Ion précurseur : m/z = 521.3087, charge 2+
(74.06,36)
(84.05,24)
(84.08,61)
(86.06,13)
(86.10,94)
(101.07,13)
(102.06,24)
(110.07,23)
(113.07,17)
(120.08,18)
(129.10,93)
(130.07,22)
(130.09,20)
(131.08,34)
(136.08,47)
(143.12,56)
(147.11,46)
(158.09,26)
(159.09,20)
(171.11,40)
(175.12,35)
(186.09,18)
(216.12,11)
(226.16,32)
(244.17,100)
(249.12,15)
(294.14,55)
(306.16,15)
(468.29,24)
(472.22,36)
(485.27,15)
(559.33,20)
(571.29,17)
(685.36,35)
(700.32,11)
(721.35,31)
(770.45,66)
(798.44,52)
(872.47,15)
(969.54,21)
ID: GRDLVSGLPK
Certainty: 90%
Formula: C45H80N14O14
Explained intensity: 45%
Bond coverage: 3 of 9
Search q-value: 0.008
Protein match: Cell shape-determining protein MreB (mreB, A0ABY6IHJ0)
Precursor neutral mass: 1040.603 Da
Order not shown by the fragments: G1-G7
Peak annotations:
84.08 → K-NH3 immonium
86.10 → L/I immonium
129.10 → y1-H2O
130.09 → y1-NH3
147.11 → y1
226.16 → y2-H2O
244.17 → y2
306.16 → b6-NH3²⁺
685.36 → b7
770.45 → a8
798.44 → b8

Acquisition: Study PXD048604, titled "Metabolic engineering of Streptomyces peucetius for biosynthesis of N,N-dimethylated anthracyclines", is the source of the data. The sample was sourced from Streptomyces peucetius subsp. caesius. The protein sample was treated with trypsin for digestion. Peptides were fragmented with HCD and the spectra were recorded on Q Exactive HF.